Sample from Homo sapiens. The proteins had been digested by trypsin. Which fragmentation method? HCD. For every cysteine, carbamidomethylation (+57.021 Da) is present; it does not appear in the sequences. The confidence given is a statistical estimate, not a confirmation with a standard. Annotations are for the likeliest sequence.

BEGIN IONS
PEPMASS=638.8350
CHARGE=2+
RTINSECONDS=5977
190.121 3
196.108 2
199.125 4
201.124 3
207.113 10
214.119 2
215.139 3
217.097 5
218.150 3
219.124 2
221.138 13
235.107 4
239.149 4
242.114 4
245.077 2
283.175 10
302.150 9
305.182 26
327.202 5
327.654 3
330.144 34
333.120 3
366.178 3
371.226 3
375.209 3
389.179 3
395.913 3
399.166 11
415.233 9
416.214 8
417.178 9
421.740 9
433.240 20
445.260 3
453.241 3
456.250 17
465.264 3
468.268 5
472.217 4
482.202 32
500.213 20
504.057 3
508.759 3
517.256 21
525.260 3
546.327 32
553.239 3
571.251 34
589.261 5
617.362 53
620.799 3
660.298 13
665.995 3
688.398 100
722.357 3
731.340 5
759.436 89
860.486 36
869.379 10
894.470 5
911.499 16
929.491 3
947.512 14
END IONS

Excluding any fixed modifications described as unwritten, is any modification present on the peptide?
Yes, the peptide has cyclisation to pyroglutamate on the N-terminus.

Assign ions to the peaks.
218.150 -> y2; 305.182 -> y3; 433.240 -> y4; 546.327 -> y5; 617.362 -> y6; 688.398 -> y7; 759.436 -> y8; 860.486 -> y9; 947.512 -> y10; 330.144 -> b3; 417.178 -> b4; 589.261 -> b6; 660.298 -> b7; 731.340 -> b8; 201.124 -> y2-NH3; 415.233 -> y4-H2O; 416.214 -> y4-NH3; 421.740 -> y9-H2O++; 399.166 -> b4-H2O; 500.213 -> b5-H2O; 571.251 -> b6-H2O; 302.150 -> a3; 389.179 -> a4; 207.113 -> internal-FS-CO; 214.119 -> internal-AAA; 217.097 -> internal-FS-H2O; 235.107 -> internal-FS; 327.202 -> internal-AAAL

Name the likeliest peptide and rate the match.
(-17.03)-QAFSTAAALQSAK
Confidence: near certain, 99%

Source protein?
TBC1 domain family member 4 (TBC1D4, O60343), residues 435 to 447.

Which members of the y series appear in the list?
y2, y3, y4, y5, y6, y7, y8, y9 and y10.

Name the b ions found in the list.
b3, b4, b6, b7 and b8.